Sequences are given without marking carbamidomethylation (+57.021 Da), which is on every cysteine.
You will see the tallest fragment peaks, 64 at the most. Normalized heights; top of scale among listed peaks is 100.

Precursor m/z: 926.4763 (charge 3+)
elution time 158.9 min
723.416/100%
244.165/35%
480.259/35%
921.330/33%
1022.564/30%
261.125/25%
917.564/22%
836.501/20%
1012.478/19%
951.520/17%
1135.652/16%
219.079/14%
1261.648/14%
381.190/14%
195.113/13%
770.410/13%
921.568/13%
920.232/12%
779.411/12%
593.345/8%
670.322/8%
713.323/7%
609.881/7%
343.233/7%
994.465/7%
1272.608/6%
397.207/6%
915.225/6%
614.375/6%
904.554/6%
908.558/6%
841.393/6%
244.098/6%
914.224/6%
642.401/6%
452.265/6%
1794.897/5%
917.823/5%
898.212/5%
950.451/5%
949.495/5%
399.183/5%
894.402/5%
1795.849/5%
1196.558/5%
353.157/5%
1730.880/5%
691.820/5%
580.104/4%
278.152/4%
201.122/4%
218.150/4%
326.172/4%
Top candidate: LM[Oxidation]PPM[Oxidation]KNEPTTPSWLADIPPWVPK (0.90)
Formula: C129H197N29O35S2
Calculated monoisotopic mass: 2776.3968 Da
Precursor mass error: +3.7 ppm
Matched intensity: 52%
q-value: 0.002
Interpreted peaks: [(195.113, "int(PP)"), (244.165, "y2"), (261.125, "b2"), (326.172, "int(DIP)"), (343.233, "y3"), (381.190, "int(PPW)"), (397.207, "int(PTTP)"), (480.259, "int(PPWV)"), (670.322, "int(PTTPSW)"), (713.323, "int(PPM[Oxidation]KNE)"), (723.416, "y6"), (836.501, "y7"), (951.520, "y8"), (1022.564, "y9"), (1135.652, "y10")]

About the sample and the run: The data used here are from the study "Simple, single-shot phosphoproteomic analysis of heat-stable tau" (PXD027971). Species listed for the study: Macaca mulatta and Rattus norvegicus. Conditions of this sample: material: dorsolateral prefrontal cortex; time: 15.5 years of age; age group: young; extract: heat-stable fraction, total lysate (unenriched). Proteins were digested with trypsin. Data acquired on Q Exactive.